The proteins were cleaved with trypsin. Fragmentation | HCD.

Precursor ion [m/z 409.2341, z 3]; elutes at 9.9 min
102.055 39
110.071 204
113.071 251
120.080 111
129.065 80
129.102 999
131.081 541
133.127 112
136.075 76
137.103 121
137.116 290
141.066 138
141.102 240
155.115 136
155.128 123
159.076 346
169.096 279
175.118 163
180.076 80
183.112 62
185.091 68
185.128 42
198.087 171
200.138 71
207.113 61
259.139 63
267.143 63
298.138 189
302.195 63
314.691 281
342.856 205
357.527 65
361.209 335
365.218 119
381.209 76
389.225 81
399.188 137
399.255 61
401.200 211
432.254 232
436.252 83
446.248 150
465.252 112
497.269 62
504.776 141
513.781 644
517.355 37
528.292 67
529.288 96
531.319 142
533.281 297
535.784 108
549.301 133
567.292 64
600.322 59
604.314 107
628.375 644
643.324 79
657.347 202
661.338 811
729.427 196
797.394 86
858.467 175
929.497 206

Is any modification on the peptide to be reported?
None to report.

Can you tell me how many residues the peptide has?
Its length is 11 residues.

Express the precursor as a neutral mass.
From (m/z − 1.00728) × 3 we get 1224.680 Da.

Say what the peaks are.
{"Imm-E": 102.055, "y1": 175.118, "b2-NH3": 183.112, "b2": 200.138, "int. PAE": 298.138, "y5++": 314.691, "y9+++": 342.856, "y6++": 365.218, "int. PAET": 399.188, "y3": 432.254, "y8++": 465.252, "b5": 497.269, "y9-H2O++": 504.776, "y9++": 513.781, "y4": 531.319, "y10++": 549.301, "y5": 628.375, "y6": 729.427, "y7": 858.467, "y8": 929.497}

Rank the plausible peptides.
1. KAPAETPVKER, probability 0.99